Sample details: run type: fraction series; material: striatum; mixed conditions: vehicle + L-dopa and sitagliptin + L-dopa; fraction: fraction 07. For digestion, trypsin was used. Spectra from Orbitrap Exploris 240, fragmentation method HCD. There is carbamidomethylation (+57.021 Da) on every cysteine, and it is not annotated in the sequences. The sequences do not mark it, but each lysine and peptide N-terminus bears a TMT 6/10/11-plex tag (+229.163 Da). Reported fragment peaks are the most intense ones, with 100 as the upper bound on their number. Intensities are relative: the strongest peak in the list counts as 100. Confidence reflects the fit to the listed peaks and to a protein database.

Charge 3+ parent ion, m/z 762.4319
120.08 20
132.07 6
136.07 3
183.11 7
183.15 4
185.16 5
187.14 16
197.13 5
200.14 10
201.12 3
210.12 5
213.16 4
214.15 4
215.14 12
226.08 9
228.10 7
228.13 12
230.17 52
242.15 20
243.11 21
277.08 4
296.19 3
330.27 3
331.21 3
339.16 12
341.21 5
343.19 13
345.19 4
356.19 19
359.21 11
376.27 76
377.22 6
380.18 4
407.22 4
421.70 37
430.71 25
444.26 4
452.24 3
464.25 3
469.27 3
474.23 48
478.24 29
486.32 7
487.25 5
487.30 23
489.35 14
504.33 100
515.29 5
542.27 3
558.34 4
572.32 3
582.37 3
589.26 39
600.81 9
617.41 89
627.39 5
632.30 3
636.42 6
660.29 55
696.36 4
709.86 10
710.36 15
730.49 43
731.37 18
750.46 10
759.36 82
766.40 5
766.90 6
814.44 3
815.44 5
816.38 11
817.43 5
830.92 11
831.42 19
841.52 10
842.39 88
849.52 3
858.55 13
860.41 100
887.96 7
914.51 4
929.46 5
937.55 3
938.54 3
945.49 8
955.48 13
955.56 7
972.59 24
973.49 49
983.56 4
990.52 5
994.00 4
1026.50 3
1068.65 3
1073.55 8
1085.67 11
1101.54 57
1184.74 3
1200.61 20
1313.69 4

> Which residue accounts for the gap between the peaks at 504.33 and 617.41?
Taking the difference yields 113.08, in agreement with leucine or isoleucine (L/I), residue mass 113.08.

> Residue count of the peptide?
Number of residues: 16.

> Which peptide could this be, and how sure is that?
EN(deam)DAVTIQVLNQLIQK, probability 0.99

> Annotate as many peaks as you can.
internal VT-H2O = 183.11 | internal VL-CO = 185.16 | internal TI-CO = 187.14 | internal TI-H2O = 197.13 | internal QV-CO = 200.14 | internal VT = 201.12 | internal VL = 213.16 | internal IQ-CO = 214.15 | internal TI = 215.14 | internal QV = 228.13 | whole tag = 230.17 | internal IQ = 242.15 | internal NQ = 243.11 | a1 = 331.21 | internal IQV = 341.21 | internal TIQ = 343.19 | internal LNQ = 356.19 | b1 = 359.21 | y1 = 376.27 | internal LNQL = 469.27 | b2 = 474.23 | y2-H2O = 486.32 | y2-NH3 = 487.30 | y2 = 504.33 | b3 = 589.26 | y3 = 617.41 | a4 = 632.30 | b4 = 660.29 | y4 = 730.49 | a5 = 731.37 | b5 = 759.36 | y5-NH3 = 841.52 | b6-H2O = 842.39 | y5 = 858.55 | b6 = 860.41 | a7 = 945.49 | b7-H2O = 955.48 | y6-NH3 = 955.56 | y6 = 972.59 | b7 = 973.49 | y7-NH3 = 1068.65 | a8 = 1073.55 | y7 = 1085.67 | b8 = 1101.54 | y8 = 1184.74 | b9 = 1200.61 | b10 = 1313.69

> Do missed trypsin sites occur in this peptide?
No, none.

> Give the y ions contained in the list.
y1, y2, y3, y4, y5, y6, y7 and y8.